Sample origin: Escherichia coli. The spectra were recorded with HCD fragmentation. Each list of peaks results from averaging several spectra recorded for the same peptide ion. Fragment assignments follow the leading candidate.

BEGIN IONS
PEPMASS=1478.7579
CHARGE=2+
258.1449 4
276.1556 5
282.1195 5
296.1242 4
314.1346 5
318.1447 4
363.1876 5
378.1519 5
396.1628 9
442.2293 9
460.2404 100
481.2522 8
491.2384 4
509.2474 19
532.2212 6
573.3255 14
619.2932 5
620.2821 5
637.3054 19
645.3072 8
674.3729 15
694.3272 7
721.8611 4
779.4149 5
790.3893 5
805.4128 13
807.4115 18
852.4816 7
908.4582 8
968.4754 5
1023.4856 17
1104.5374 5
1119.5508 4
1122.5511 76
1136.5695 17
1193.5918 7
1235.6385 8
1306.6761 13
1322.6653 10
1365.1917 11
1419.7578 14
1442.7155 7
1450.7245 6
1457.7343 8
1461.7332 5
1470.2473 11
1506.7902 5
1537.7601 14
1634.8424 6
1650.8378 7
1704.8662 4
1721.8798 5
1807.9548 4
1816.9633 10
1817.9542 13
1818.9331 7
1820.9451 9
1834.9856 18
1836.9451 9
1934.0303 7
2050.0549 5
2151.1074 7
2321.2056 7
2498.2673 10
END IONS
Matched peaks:
276.1556 → y2 +EK
363.1876 → y3 +S
460.2404 → y4 +P
573.3255 → y5 +L
674.3729 → y6 +T
805.4128 → y7 +M
968.4754 → y8 +Y
1122.5511 → y10 +PG
1235.6385 → y11 +L
1322.6653 → y12 +S
1450.7245 → y13 +Q
1537.7601 → y14 +S
1650.8378 → y15 +L
1820.9451 → y17 +GL
1934.0303 → y18 +L
282.1195 → b3 +GHS
396.1628 → b4 +N
509.2474 → b5 +I
637.3054 → b6 +Q
694.3272 → b7 +G
807.4115 → b8 +L
908.4582 → b9 +T
1023.4856 → b10 +D
1136.5695 → b11 +L
1193.5918 → b12 +G
1306.6761 → b13 +L
1419.7578 → b14 +L
1506.7902 → b15 +S
1634.8424 → b16 +Q
1721.8798 → b17 +S
258.1449 → y2-H2O
442.2293 → y4-H2O
1104.5374 → y10-H2O
378.1519 → b4-H2O
491.2384 → b5-H2O
619.2932 → b6-H2O
620.2821 → b6-NH3
790.3893 → b8-NH3
1119.5508 → b11-NH3
1704.8662 → b17-NH3
1816.9633 → b18-H2O
1817.9542 → b18-NH3
481.2522 → a5
779.4149 → a8
1470.2473 → p-NH3++
296.1242 → int(PSE-H2O)
314.1346 → int(PSE)
318.1447 → int(PGY)
1818.9331 → b18-NH3 isotope
Plausible peptides:
1) GHSNIQGLTDLGLLSQSLPGYMTLPSEK	0.99
Mods: none
Molecular formula: C129H210N34O43S
Theoretical neutral mass: 2955.5012 Da
Intensity explained: 83%
Bond coverage: 23 of 27
Organism: Escherichia coli